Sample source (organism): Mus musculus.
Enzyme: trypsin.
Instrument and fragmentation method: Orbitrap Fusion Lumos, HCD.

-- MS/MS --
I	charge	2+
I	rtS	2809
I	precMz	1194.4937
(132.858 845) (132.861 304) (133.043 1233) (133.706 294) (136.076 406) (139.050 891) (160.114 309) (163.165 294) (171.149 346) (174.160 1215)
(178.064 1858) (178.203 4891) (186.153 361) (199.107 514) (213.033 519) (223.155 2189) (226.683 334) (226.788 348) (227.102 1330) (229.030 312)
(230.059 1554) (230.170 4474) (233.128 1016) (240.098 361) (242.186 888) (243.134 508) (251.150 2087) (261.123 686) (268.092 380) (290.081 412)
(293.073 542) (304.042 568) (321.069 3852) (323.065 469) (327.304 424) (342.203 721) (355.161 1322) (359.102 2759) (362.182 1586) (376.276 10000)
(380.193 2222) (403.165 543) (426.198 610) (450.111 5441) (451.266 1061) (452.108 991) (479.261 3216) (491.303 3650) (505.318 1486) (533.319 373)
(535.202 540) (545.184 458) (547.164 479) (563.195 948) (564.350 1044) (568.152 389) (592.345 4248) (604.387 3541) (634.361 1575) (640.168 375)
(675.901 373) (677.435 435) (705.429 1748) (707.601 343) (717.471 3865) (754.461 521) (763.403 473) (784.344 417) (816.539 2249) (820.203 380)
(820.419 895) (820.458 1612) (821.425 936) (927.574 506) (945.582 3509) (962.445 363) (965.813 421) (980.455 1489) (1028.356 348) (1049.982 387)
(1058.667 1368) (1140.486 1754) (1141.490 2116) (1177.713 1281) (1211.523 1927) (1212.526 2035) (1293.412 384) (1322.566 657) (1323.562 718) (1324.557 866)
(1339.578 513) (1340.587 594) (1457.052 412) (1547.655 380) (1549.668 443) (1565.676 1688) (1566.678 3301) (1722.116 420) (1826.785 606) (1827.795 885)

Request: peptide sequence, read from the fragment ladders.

Neutral precursor mass: 2386.973 Da, from m/z 1194.4937 at charge 2+.

Series: y; read from: C-terminus; start: water plus a proton (19.018):
y1 376.276: +357.258 = K(+229.16)
y2 505.318: +129.042 = E
y3 634.361: +129.043 = E
y4 763.403: +129.042 = E
y5 820.419: +57.016 = G
y6 980.455: +160.036 = C(+57.02)
y7 1140.486: +160.031 = C(+57.02)
y8 1211.523: +71.037 = A
y9 1339.578: +128.055 = Q
y11 1565.676: +226.098 = a gap consistent with E + P
Delta mass, final y ion to intact peptide (MH+): 822.30 = a gap (residues unknown)

Beginning at a proton (1.007), read the b ions from the N-terminus:
b2 321.069: +320.062 = perhaps C(+57.02) + C(+57.02)
b3 450.111: +129.042 = E
b4 563.195: +113.084 = L/I

Between the cleavages of b 563.195 and y 1565.676, by the precursor mass: 260.12 = a gap consistent with L/I + M(+15.99), or P + Y

Combined: (320.062 Da)EL(260.12 Da)(226.098 Da)QAC(cam)C(cam)GEEEK(tmt). These steps give only the mass of each gap. L = Leu or Ile.

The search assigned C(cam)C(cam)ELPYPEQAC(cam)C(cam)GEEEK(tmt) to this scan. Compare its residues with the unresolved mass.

C(cam)C(cam) accounts for the 320.062 gap (calc. 320.061).
PY accounts for the 260.12 gap (calc. 260.116).
PE accounts for the 226.098 gap (calc. 226.095).
Its calculated mass is 2386.974 Da, and the precursor gives 2386.973.

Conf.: confident
Peak annotations: {"y1+": 376.276, "b3+": 450.111, "cleaved tag": 230.170, "b2+": 321.069, "y7+ iso1": 1141.490, "y8+ iso1": 1212.526, "y8+": 1211.523, "y7+": 1140.486, "y11+": 1565.676, "y3+": 634.361, "y6+": 980.455, "y2+": 505.318, "int. PEQ": 355.161, "a1+": 133.043, "b4+": 563.195, "y5+ iso1": 821.425, "y5+": 820.419, "y9-NH3+ iso2": 1324.557, "y9-NH3+ iso1": 1323.562, "y9-NH3+": 1322.566, "int. PEQA": 426.198, "y9+ iso1": 1340.587, "int. C(cam)EL": 403.165, "a2+": 293.073, "a4+": 535.202, "y9+": 1339.578, "y4+": 763.403, "b4-H2O+": 545.184, "imm(Y)": 136.076, "y11-H2O+": 1547.655, "y6-H2O+": 962.445}